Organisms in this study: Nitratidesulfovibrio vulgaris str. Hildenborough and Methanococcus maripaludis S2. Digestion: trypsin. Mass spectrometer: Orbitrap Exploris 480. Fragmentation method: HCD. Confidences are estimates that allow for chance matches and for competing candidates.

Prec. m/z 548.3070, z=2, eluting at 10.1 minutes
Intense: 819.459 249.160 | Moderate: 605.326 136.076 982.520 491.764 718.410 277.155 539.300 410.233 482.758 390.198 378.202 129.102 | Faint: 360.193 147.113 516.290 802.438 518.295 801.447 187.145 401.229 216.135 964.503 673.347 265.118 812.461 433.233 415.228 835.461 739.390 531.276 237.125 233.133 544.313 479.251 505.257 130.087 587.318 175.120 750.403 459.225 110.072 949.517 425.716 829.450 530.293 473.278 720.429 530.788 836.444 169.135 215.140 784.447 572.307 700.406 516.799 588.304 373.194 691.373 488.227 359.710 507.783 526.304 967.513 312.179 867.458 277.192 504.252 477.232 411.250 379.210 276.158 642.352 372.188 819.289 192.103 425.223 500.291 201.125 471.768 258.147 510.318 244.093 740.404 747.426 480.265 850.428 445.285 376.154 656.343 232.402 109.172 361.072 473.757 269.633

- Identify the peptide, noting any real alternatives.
  IYTISKNEK [99%]

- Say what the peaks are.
  129.10 -> y1-H2O, 130.09 -> y1-NH3, 136.08 -> immonium Y, 147.11 -> y1, 187.15 -> int. TI-CO, 201.13 -> int. IS, 215.14 -> int. TI, 216.14 -> int. SK, 237.13 -> int. YT-CO, 244.09 -> int. NE, 249.16 -> a2, 258.15 -> y2-H2O, 265.12 -> int. YT, 276.16 -> y2, 277.16 -> b2, 359.71 -> y6++, 360.19 -> b3-H2O, 372.19 -> y3-H2O, 378.20 -> b3, 390.20 -> y3, 401.23 -> y7-H2O++, 410.23 -> y7++, 473.28 -> b4-H2O, 482.76 -> y8-H2O++, 491.76 -> y8++, 518.30 -> y4, 539.30 -> prec-H2O++, 587.32 -> y5-H2O, 588.30 -> y5-NH3, 605.33 -> y5, 700.41 -> y6-H2O, 718.41 -> y6, 801.45 -> y7-H2O, 819.46 -> y7, 964.50 -> y8-H2O, 982.52 -> y8

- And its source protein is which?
  CBS domain-containing protein (MMP0052, Q6M165, Methanococcus maripaludis), residues 243 to 251.

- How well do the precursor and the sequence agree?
  The calculated m/z is 548.3059, so the error is +2.1 ppm.